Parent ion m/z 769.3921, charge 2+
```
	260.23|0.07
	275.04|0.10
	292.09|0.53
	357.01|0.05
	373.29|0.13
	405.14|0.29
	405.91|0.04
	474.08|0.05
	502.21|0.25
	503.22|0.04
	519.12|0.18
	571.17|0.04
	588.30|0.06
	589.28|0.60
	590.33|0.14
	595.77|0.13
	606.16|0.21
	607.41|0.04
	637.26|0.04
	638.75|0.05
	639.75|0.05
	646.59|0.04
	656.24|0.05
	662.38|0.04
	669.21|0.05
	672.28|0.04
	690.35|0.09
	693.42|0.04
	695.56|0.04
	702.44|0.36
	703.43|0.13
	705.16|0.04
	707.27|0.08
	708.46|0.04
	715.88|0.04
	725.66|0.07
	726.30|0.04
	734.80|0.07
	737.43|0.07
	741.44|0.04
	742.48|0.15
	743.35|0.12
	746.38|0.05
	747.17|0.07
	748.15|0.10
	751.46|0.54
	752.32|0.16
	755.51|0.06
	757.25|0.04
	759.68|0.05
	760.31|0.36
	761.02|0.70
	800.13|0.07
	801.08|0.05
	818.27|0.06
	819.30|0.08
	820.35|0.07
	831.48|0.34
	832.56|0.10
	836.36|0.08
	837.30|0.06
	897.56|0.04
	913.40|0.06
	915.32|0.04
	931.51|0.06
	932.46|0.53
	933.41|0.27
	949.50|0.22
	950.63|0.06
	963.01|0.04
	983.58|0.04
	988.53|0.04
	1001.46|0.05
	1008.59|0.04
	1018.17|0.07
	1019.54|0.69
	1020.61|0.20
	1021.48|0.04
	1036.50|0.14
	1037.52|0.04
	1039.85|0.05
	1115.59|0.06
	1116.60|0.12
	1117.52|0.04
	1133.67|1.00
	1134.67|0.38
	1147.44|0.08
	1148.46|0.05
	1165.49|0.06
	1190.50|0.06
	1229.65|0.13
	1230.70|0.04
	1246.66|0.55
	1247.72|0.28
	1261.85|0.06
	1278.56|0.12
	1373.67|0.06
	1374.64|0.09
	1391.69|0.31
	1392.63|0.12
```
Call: M(+31.99)QLNSTEISELIK (0.80) or other (0.20)
Marked peaks:
ion	m/z
y2	260.23
y3	373.29
y5	589.28
y6	702.44
y7	831.48
y8	932.46
y9	1019.54
y10	1133.67
y11	1246.66
b2	292.09
b3	405.14
b4	519.12
b5	606.16
b6	707.27
b7	836.36
b8	949.50
b9	1036.50
b10	1165.49
b11	1278.56
b12	1391.69
y9-H2O	1001.46
y10-H2O	1115.59
y10-NH3	1116.60
y11-NH3	1229.65
b2-NH3	275.04
b5-H2O	588.30
b6-NH3	690.35
b7-H2O	818.27
b7-NH3	819.30
b10-H2O	1147.44
b12-H2O	1373.67
b4-NH3 or y4	502.21
y12 or b12-NH3	1374.64
prec-H2O++	760.31
y5 iso1	590.33
y6 iso1	703.43
b6 iso1	708.46
y7 iso1	832.56
b7 iso1	837.30
y8 iso1	933.41
b8 iso1	950.63
y9 iso1	1020.61
b9 iso1	1037.52
y10-NH3 iso1	1117.52
y10 iso1	1134.67
y11-NH3 iso1	1230.70
y11 iso1	1247.72
b12 iso1	1392.63

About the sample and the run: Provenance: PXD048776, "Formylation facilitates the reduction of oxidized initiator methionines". The sample was taken from Escherichia coli. Digestion of the proteins employed trypsin. Fragmentation by CID. The fragment scans are low resolution (about ±0.5 m/z).